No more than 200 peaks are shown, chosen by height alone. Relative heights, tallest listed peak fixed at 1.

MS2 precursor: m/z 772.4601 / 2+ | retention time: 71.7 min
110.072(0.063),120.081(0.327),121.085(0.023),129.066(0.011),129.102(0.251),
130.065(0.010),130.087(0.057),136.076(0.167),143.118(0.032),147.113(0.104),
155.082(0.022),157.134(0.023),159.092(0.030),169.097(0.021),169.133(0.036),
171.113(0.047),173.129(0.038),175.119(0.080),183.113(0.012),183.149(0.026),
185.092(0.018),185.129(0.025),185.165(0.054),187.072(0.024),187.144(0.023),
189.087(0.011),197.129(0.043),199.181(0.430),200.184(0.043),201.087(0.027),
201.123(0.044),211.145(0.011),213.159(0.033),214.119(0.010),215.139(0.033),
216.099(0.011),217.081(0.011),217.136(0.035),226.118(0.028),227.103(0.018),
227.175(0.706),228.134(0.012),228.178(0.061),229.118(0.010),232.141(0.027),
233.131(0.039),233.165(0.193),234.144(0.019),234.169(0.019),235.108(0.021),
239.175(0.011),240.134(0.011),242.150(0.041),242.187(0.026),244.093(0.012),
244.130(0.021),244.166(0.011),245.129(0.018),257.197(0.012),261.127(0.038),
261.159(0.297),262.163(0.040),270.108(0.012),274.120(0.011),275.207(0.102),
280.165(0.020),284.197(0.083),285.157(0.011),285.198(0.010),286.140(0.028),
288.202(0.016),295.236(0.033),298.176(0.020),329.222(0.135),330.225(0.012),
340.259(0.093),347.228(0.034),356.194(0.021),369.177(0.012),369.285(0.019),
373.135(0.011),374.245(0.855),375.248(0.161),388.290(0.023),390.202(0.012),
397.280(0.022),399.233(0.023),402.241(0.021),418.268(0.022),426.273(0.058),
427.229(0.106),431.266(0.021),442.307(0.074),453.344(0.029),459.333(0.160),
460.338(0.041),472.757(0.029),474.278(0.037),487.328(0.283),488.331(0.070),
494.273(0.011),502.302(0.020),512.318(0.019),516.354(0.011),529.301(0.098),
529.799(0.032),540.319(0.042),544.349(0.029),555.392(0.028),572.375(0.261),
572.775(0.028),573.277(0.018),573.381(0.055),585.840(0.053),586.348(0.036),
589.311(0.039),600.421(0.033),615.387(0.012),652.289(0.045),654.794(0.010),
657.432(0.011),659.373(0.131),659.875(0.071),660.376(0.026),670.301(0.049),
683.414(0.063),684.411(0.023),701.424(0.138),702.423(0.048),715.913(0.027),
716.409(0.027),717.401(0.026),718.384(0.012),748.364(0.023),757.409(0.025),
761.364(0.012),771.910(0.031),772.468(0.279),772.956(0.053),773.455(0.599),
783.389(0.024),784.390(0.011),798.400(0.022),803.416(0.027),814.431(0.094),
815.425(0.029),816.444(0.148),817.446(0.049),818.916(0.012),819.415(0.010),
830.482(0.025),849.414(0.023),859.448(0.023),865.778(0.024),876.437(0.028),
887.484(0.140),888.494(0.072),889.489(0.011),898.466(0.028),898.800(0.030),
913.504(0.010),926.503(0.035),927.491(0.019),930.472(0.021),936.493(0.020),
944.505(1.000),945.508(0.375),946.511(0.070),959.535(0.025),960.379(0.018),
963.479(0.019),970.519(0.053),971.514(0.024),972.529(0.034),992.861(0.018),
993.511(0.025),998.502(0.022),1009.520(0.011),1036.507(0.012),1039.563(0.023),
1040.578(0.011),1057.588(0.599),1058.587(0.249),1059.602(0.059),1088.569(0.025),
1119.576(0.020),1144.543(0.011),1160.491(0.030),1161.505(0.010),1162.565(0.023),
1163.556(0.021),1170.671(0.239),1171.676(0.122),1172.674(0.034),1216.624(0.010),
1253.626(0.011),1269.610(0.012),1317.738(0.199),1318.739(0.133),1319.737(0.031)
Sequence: ILFLLGADEPSIKK
Certainty: confident
Runners-up: nothing close
Elemental formula: C73H122N16O20
Theoretical neutral mass: 1542.9021 Da
Error: +2.3 ppm
Share of listed intensity explained: 68%
What each peak is:
mz,ion
147.113,y1
275.207,y2
388.290,y3
572.375,y5
701.424,y6
816.444,y7
887.484,y8
944.505,y9
472.757,y9++
1057.588,y10
529.301,y10++
1170.671,y11
585.840,y11++
1317.738,y12
659.373,y12++
715.913,y13++
227.175,b2
374.245,b3
487.328,b4
657.432,b6
972.529,b9
129.102,y1-H2O
130.087,y1-NH3
257.197,y2-H2O
683.414,y6-H2O
926.503,y9-H2O
199.181,a2
459.333,a4
129.066,internal GA
143.118,internal LG-CO
171.113,internal LG
173.129,internal SI-CO
183.113,internal SI-H2O
185.092,internal PS
187.072,internal AD
201.123,internal SI
227.103,internal EP
233.165,internal LF-CO
242.150,internal LGA
242.187,internal IK
244.093,internal GAD
261.159,internal LF
280.165,internal PSI-H2O
284.197,internal LLG
298.176,internal PSI
373.135,internal GADE
426.273,internal PSIK
431.266,internal FLLG
120.081,immonium F
121.085,immonium F iso1
200.184,a2 iso1
228.178,b2 iso1
234.169,internal LF-CO iso1
262.163,internal LF iso1
285.198,internal LLG iso1
375.248,b3 iso1
460.338,a4 iso1
488.331,b4 iso1
529.799,y10++ iso1
573.381,y5 iso1
659.875,y12++ iso1
660.376,y12++ iso2
702.423,y6 iso1
716.409,y13++ iso1
817.446,y7 iso1
888.494,y8 iso1
889.489,y8 iso2
945.508,y9 iso1
946.511,y9 iso2
1058.587,y10 iso1
1171.676,y11 iso1
1172.674,y11 iso2
1318.739,y12 iso1
1319.737,y12 iso2

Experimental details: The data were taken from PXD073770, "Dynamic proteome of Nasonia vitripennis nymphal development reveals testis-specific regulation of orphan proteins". Sample source (organism): Nasonia vitripennis. Digestion enzyme: trypsin. Spectrometer: Q Exactive HF.